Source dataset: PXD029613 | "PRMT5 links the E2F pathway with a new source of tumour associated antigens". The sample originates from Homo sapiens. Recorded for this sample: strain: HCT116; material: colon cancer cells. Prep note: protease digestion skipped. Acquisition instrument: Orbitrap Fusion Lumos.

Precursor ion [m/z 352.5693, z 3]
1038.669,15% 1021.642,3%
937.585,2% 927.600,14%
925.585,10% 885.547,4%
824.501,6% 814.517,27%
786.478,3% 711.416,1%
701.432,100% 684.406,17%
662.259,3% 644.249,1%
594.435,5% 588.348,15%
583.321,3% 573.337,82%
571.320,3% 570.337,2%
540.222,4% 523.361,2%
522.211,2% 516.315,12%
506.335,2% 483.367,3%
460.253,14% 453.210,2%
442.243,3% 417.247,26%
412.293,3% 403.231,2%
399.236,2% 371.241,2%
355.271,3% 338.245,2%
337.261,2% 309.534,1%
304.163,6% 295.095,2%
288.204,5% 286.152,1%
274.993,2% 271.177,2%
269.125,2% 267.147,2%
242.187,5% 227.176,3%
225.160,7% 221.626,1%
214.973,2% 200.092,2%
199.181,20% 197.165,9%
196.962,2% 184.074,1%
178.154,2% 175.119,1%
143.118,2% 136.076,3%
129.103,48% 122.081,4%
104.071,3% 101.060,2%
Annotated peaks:
- y2 +RL, 288.204
- y3 +E, 417.247
- y4 +V, 516.315
- y5 +G, 573.337
- y6 +K, 701.432
- y7 +I, 814.517
- y8 +L, 927.600
- b2 +KL, 242.187
- b3 +I, 355.271
- b4 +K, 483.367
- y2-NH3, 271.177
- y3-H2O, 399.236
- y6-NH3, 684.406
- b2-NH3, 225.160
- b3-H2O, 337.261
- b3-NH3, 338.245
- b5-NH3, 523.361
- int(LI-CO), 199.181
- int(LI), 227.176
- int(ER), 286.152
- int(LIKG), 412.293
- int(GVER), 442.243
Sequence: KLIKGVERL
Certainty: 0.99
Runners-up: none close
Modified residues: none
Chemical formula: C48H90N14O12
Monoisotopic mass: 1054.6863 Da
Precursor error: -0.2 ppm
Matched intensity: 63%
Cleavages seen: 7 of 8
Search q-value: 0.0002
Precursor neutral mass: 1054.686 Da